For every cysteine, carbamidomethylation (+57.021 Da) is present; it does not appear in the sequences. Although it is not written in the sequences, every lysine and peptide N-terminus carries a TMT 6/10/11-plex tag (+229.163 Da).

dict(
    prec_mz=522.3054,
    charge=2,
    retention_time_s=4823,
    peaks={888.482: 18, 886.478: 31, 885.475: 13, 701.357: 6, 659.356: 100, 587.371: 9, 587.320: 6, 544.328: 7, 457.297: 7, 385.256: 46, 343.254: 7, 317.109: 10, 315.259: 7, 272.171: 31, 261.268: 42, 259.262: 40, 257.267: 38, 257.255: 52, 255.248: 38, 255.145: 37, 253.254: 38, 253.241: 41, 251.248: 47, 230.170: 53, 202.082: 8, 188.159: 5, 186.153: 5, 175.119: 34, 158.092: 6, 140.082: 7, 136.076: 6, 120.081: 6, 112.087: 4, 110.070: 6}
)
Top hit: LNSDIPR (prob. 98%)
Mass error: -1.1 ppm; Share of listed intensity explained: 45%; Backbone bonds with an ion: 6 of 6; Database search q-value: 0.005; Protein's organism: Mytilus galloprovincialis
Peak assignments: b4 at 659.356; whole tag at 230.170; y3 at 385.256; y2-NH3 at 255.145; y1 at 175.119; y2 at 272.171; internal NSD at 317.109; a1 at 315.259; b2 at 457.297; b1 at 343.254; b3 at 544.328; y5 at 587.320; y1-NH3 at 158.092; y6 at 701.357; immonium R-NH3 at 112.087

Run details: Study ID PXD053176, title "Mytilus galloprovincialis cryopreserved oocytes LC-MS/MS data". The origin of the sample is Mytilus galloprovincialis. Recorded for this sample: material: oocytes; multiplexed conditions: seawater control, DMSO 1.5 M, ethylene glycol 1.5 M, each cryoprotectant with flash freezing or monitored slow freezing; fraction: 3. The enzyme used for digestion was trypsin. Spectra from LTQ Orbitrap Elite.